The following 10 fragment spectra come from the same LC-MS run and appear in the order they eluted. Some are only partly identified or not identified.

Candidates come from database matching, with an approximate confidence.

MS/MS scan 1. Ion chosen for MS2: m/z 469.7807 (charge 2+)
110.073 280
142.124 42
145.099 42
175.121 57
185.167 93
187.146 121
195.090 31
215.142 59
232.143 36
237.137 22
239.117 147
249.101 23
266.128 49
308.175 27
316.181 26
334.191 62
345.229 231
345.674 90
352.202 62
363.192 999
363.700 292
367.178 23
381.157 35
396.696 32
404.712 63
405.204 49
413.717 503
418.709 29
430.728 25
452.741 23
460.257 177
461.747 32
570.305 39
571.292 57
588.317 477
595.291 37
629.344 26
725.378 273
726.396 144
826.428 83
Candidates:
1) VIPNDKPR (about even)
Marked peaks:
175.121 → y1
185.167 → a2
334.191 → b6^2
363.700 → y6^2
629.344 → y5
726.396 → y6

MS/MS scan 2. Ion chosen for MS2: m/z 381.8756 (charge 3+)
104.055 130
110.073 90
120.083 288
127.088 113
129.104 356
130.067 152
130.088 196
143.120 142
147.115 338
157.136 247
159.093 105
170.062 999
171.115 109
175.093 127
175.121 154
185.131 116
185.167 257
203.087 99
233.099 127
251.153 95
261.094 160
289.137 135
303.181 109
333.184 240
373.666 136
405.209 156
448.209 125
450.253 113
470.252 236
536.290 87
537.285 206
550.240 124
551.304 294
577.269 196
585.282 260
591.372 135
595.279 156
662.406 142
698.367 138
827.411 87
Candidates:
1) IHN[Deamidated]GIASFQR (highly likely)
Calculated mass: 1142.5833 Da
Mass error: +19.0 ppm
Explained intensity: 15%
Backbone bonds with an ion: 6 of 9
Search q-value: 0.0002
Marked peaks:
110.073 → imm(H)
120.083 → imm(F)
175.121 → y1
251.153 → b2
303.181 → y2
450.253 → y3
536.290 → b5
537.285 → y4

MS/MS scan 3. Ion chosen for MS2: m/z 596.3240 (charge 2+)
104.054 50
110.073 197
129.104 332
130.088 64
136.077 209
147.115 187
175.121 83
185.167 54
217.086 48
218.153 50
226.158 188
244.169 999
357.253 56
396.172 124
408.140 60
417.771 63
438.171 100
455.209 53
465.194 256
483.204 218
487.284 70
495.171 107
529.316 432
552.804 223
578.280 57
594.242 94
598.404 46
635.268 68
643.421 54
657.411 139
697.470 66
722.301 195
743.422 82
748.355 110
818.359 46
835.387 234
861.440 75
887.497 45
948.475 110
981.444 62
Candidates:
1) N[Ammonia-loss]MEHVQIIPK (more likely than not)
Marked peaks:
104.054 → imm(M)
110.073 → imm(H)
129.104 → y1-H2O
130.088 → y1-NH3
147.115 → y1
226.158 → y2-H2O
244.169 → y2
357.253 → y3
417.771 → y7^2
495.171 → b4
594.242 → b5
598.404 → y5
697.470 → y6
722.301 → b6
818.359 → b7-NH3
835.387 → b7
948.475 → b8

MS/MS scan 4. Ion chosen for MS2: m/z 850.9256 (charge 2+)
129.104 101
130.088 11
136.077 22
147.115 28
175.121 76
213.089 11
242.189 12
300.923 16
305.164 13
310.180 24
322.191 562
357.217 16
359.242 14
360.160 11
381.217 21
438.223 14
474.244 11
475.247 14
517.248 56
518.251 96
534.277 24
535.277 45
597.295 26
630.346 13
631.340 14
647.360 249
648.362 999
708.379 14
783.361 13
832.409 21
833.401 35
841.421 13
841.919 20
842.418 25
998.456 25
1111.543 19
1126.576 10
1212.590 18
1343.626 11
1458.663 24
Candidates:
1) KIDMTLNTADTDAYK as its M+1 isotope (highly likely)
Calculated mass: 1698.8135 Da
Explained intensity: 16%
Backbone bonds with an ion: 10 of 14
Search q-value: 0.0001
Marked peaks:
129.104 → y1-H2O
130.088 → y1-NH3
136.077 → imm(Y)
147.115 → y1
242.189 → b2
310.180 → y2
357.217 → b3
381.217 → y3
597.295 → y5
783.361 → y7
841.421 → p-H2O^2
841.919 → p-NH3^2
842.418 → p-NH3^2 isotope
998.456 → y9
1111.543 → y10
1212.590 → y11
1343.626 → y12
1458.663 → y13

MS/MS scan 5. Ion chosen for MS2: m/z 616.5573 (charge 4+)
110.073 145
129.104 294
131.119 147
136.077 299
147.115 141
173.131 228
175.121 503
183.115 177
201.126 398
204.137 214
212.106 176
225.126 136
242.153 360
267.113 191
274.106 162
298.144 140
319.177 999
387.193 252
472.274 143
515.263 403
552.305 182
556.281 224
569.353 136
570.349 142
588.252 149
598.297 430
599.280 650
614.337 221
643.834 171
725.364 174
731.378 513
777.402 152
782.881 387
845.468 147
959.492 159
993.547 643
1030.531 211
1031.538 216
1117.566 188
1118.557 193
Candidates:
1) EANKNNQVDYVEDHYNLIQR as its M+1 isotope (about even)
Marked peaks:
110.073 → imm(H)
136.077 → imm(Y)
175.121 → y1
643.834 → y10^2
725.364 → y11^2
782.881 → y12^2

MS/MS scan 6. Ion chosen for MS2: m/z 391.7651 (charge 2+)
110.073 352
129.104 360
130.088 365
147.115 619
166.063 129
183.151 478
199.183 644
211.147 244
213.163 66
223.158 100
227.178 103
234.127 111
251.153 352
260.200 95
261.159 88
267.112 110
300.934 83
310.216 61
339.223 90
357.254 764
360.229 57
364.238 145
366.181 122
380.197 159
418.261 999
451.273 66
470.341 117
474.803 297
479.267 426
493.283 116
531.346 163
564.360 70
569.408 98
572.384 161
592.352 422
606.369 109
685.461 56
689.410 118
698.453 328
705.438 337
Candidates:
1) PIVIVNK (almost certain)
Calculated mass: 781.5062 Da
Mass error: +12.1 ppm
Explained intensity: 25%
Backbone bonds with an ion: 5 of 6
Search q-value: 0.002
Marked peaks:
129.104 → y1-H2O
130.088 → y1-NH3
147.115 → y1
183.151 → a2
211.147 → b2
261.159 → y2
310.216 → b3
360.229 → y3
572.384 → y5

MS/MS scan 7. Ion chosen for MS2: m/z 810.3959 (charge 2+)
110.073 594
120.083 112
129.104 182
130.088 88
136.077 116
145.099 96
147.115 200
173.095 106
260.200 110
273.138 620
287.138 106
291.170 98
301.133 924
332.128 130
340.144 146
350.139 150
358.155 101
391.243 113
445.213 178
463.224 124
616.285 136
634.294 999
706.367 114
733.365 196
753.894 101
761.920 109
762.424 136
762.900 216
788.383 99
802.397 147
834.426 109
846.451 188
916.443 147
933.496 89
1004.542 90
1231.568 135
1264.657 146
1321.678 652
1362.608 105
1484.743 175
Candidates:
1) TANYN[Ammonia-loss]NILVPMDGSK (less likely)
2) TANYNN[Ammonia-loss]ILVPMDGSK (less likely)
These differ only in where the modification sits.
Marked peaks under the best match:
129.104 → y1-H2O
130.088 → y1-NH3
136.077 → imm(Y)
145.099 → a2
147.115 → y1
173.095 → b2
287.138 → b3
291.170 → y3
616.285 → y6-H2O
634.294 → y6
733.365 → y7
846.451 → y8

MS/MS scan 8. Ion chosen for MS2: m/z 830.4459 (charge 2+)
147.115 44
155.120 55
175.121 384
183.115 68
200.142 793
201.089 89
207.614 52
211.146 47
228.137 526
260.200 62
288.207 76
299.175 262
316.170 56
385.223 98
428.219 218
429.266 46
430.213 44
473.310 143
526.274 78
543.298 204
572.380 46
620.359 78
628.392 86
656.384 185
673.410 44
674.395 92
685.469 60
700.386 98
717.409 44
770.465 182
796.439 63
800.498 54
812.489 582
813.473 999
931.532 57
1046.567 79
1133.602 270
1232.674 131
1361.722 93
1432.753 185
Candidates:
1) IAENVSN[Deamidated]TGVLDTGLR (more likely than not)
2) IANEVSN[Deamidated]TGVLDTGLR (less likely)
The order of two neighbouring residues is in doubt.
Marked peaks under the best match:
175.121 → y1
288.207 → y2
428.219 → b4
543.298 → y5-H2O
656.384 → y6-H2O
674.395 → y6
931.532 → y9
1046.567 → y10
1133.602 → y11
1232.674 → y12

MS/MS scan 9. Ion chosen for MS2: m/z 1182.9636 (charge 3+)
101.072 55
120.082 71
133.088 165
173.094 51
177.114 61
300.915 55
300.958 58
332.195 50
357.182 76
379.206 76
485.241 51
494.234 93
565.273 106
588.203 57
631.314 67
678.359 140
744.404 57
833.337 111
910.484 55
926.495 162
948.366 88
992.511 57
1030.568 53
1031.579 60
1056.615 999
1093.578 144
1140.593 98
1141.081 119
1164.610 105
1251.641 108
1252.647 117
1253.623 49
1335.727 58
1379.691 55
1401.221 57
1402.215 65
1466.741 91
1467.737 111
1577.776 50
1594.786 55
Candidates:
1) TATTQQINATQAHLLMLLQSQSATNTVLADTMK as its M+3 isotope (highly likely)
Calculated mass: 3542.8073 Da
Explained intensity: 45%
Backbone bonds with an ion: 14 of 32
Marked peaks:
101.072 → imm(Q)
173.094 → b2
357.182 → b4-H2O
379.206 → y3
485.241 → b5-H2O
494.234 → y4
565.273 → y5
631.314 → b6
678.359 → y6
744.404 → b7
910.484 → b17-NH3^2
992.511 → y9
1030.568 → b19-H2O^2
1093.578 → y10
1140.593 → b11-H2O
1164.610 → y11
1251.641 → y12
1252.647 → y12 isotope
1379.691 → y13
1466.741 → y14
1467.737 → y14 isotope
1577.776 → y15-NH3
1594.786 → y15

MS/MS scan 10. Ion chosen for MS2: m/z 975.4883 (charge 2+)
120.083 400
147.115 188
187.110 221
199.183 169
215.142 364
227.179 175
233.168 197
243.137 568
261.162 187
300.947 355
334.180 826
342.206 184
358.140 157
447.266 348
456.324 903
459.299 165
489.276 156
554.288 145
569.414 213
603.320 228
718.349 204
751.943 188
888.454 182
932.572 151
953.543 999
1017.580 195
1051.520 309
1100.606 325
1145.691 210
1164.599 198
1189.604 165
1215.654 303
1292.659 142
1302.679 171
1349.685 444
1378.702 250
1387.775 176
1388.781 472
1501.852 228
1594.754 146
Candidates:
1) NYGNQALFDTLFLN[Deamidated]YR (less likely)
Marked peaks:
120.083 → imm(F)
1189.604 → y9
1302.679 → y10
1594.754 → b14-H2O

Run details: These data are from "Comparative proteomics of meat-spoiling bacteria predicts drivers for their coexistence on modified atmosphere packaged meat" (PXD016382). Recorded for this sample: material: bacterial cells; medium: meat simulation medium; time: exponential growth phase. Digest: trypsin. Recorded with HCD fragmentation (instrument: Q Exactive HF-X).